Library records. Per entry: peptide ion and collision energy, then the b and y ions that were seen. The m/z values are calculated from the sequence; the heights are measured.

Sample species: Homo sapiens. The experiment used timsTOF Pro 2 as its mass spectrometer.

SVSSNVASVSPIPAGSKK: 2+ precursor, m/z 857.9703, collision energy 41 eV
• 274.140;424 (b3)
• 362.240;119 (y3)
• 419.261;52 (y4)
• 475.215;228 (b5)
• 490.298;150 (y5)
• 574.283;399 (b6)
• 587.351;999 (y6)
• 645.320;57 (b7)
• 700.435;62 (y7)
• 732.352;119 (b8)
• 797.488;191 (y8)
• 831.421;62 (b9)
• 884.520;109 (y9)
• 918.453;52 (b10)
• 983.588;186 (y10)
• 1070.620;305 (y11)
• 1128.589;388 (b12)
• 1141.658;471 (y12)
• 1240.726;212 (y13)
• 1354.769;254 (y14)
• 1528.833;202 (y16)

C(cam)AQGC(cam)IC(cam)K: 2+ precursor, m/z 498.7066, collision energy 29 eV
• 232.075;45 (b2)
• 307.143;999 (y2)
• 360.134;121 (b3)
• 417.155;139 (b4)
• 420.228;301 (y3)
• 577.186;60 (b5)
• 580.258;420 (y4)
• 637.280;865 (y5)
• 690.270;129 (b6)
• 765.338;333 (y6)
• 836.375;312 (y7)

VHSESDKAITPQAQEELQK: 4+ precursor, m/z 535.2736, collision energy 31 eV
• 324.167;478 (b3)
• 388.255;337 (y3)
• 392.185;358 (b7++)
• 453.209;337 (b4)
• 484.246;510 (b9++)
• 517.298;250 (y4)
• 534.770;163 (b10++)
• 540.241;434 (b5)
• 646.341;684 (y5)
• 647.325;489 (b12++)
• 655.268;413 (b6)
• 742.409;608 (y13++)
• 774.399;999 (y6)
• 783.363;423 (b7)
• 843.439;391 (y15++)
• 845.436;673 (y7)
• 967.484;717 (b9)
• 1068.532;380 (b10)

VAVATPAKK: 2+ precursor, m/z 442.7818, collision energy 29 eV
• 171.113;45 (b2)
• 270.181;49 (b3)
• 275.208;110 (y2)
• 341.218;44 (b4)
• 346.245;133 (y3)
• 443.298;999 (y4)
• 544.345;306 (y5)
• 615.382;664 (y6)
• 714.451;470 (y7)
• 785.488;179 (y8)

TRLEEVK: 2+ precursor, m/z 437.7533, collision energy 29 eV
• 246.181;430 (y2)
• 258.156;173 (b2)
• 371.240;64 (b3)
• 500.283;856 (b4)
• 504.266;257 (y4)
• 617.350;193 (y5)
• 629.325;999 (b5)
• 728.394;346 (b6)

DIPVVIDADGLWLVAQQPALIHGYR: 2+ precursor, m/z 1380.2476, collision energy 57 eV
• 532.263;154 (y4)
• 645.347;999 (y5)
• 1054.579;476 (y9)
• 1108.589;707 (b11)
• 1352.743;384 (y12)

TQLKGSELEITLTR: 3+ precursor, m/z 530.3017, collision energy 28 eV
• 343.198;72 (b3)
• 389.251;151 (y3)
• 429.240;66 (b8++)
• 490.298;999 (y4)
• 493.761;199 (b9++)
• 603.382;410 (y5)
• 615.346;69 (b6)
• 623.854;41 (y11++)
• 732.425;110 (y6)
• 744.389;88 (b7)
• 845.509;126 (y7)
• 857.473;38 (b8)
• 986.515;139 (b9)
• 1061.584;66 (y9)
• 1118.605;91 (y10)

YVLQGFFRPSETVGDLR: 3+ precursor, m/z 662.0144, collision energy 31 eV
• 263.139;886 (b2)
• 376.223;281 (b3)
• 638.836;183 (y11++)
• 712.370;915 (y12++)
• 740.881;605 (y13++)
• 804.910;999 (y14++)
• 861.452;380 (y15++)

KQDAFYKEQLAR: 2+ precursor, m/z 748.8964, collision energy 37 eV
• 443.225;462 (b4)
• 487.299;888 (y4)
• 590.293;999 (b5)
• 616.341;426 (y5)
• 744.436;444 (y6)
• 753.357;777 (b6)
• 881.452;185 (b7)
• 907.500;870 (y7)
• 1010.494;389 (b8)
• 1054.568;222 (y8)
• 1125.605;444 (y9)
• 1240.632;814 (y10)
• 1368.691;647 (y11)

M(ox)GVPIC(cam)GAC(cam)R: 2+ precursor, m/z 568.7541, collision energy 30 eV
• 304.133;777 (b3)
• 335.150;999 (y2)
• 463.208;395 (y4)
• 623.239;395 (y5)
• 736.323;370 (y6)
• 833.376;592 (y7)